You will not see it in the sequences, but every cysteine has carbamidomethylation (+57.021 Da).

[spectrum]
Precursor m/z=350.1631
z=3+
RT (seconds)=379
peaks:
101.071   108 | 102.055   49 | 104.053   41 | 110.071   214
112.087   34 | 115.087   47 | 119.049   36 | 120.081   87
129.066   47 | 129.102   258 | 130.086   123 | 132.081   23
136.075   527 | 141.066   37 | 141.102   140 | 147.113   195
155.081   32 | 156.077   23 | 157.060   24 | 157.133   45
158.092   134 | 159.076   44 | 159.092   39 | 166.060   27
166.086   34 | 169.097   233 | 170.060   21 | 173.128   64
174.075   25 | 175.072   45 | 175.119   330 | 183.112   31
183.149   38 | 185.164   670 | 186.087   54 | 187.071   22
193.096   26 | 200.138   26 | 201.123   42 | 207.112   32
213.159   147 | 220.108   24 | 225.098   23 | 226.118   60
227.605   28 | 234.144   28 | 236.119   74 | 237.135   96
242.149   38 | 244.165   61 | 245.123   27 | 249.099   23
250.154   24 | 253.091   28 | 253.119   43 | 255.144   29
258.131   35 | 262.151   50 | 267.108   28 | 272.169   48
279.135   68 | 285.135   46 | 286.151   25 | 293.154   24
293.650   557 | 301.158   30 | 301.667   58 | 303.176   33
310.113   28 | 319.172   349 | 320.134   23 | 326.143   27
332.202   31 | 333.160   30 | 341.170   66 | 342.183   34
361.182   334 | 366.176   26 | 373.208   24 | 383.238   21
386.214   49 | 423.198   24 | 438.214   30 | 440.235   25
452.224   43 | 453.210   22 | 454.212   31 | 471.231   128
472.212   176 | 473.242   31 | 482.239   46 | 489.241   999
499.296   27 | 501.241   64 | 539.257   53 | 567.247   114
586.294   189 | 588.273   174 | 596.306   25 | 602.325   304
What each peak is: 175.119 y1 +R, 262.151 y2 +S, 319.172 y3 +G, 482.239 y4 +Y, 539.257 y5 +G, 237.135 b2 +VH, 366.176 b3 +E, 453.210 b4 +S, 567.247 b6 +GG, 158.092 y1-NH3, 245.123 y2-NH3, 301.158 y3-H2O, 102.055 imm(E), 110.071 imm(H), 112.087 imm(R-NH3), 136.075 imm(Y)
Top hit: VHESGGYGSR
How sure: highly likely, 90%
Mods: none; Molecular formula: C43H65N15O16; Monoisotopic mass: 1047.4734 Da; Precursor error: -5.6 ppm; Cleavages seen: 8 of 9; Protein: Phenylalanine--tRNA ligase alpha subunit, cytoplasmic (At4g39280, Q9T034); Position in protein: 288-297; Species: Arabidopsis thaliana; Measured neutral mass: 1047.467 Da; Residues whose order the peaks leave open: V1-H2

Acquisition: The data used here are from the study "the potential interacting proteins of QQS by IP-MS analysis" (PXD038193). The sample originates from Arabidopsis thaliana. Conditions of this sample: material: anthers; time: flower stage 12-15; genotype: QQS overexpression (35S:QQS-Flag); extract: anti-FLAG immunoprecipitation. For digestion, trypsin was used. The mass spectrometer used was LTQ, with HCD as the fragmentation method.